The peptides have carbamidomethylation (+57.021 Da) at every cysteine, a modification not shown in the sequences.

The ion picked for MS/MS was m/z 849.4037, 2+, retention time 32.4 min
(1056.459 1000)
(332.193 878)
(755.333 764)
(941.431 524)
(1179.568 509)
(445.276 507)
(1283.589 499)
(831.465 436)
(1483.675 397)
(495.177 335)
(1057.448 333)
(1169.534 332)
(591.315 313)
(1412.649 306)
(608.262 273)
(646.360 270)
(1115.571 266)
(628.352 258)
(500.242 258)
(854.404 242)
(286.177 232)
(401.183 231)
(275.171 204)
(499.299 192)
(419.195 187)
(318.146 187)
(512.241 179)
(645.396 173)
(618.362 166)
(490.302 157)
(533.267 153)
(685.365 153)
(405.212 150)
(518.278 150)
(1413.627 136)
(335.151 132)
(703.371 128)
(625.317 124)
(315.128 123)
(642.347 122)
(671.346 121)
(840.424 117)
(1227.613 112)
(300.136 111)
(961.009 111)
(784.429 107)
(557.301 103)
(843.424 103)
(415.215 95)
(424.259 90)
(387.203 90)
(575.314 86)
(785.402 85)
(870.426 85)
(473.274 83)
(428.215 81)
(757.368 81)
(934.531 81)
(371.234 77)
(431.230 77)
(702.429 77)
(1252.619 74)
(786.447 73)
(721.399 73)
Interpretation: TLAENLDSVFLCCR [firm, 99%]
Mods: only the fixed ones
Calculated monoisotopic mass: 1696.7913 Da
Precursor error: +0.9 ppm
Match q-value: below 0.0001
From protein: NAD dependent epimerase/dehydratase family protein (MXAN_4370, Q1D480)
Protein positions: 109-122
Species: Myxococcus xanthus
Precursor neutral mass: 1696.793 Da
Interpreted peaks:
- b3, 286.177
- int AEN, 315.128
- y2, 335.151
- b4, 415.215
- int LAEN, 428.215
- y3, 495.177
- b5-NH3, 512.241
- y4, 608.262
- b6-NH3, 625.317
- b6, 642.347
- y5, 755.333
- b7, 757.368
- y6, 854.404
- y7, 941.431
- y8, 1056.459
- y9, 1169.534
- y10, 1283.589
- y11, 1412.649
- y12, 1483.675

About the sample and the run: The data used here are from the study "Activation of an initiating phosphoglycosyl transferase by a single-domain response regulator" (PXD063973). Taxon: Myxococcus xanthus DK 1622. The sample: strain: DK1622 background; material: cells. Proteins were cut into peptides with trypsin. Instrument: Orbitrap Exploris 480 (fragmentation by HCD).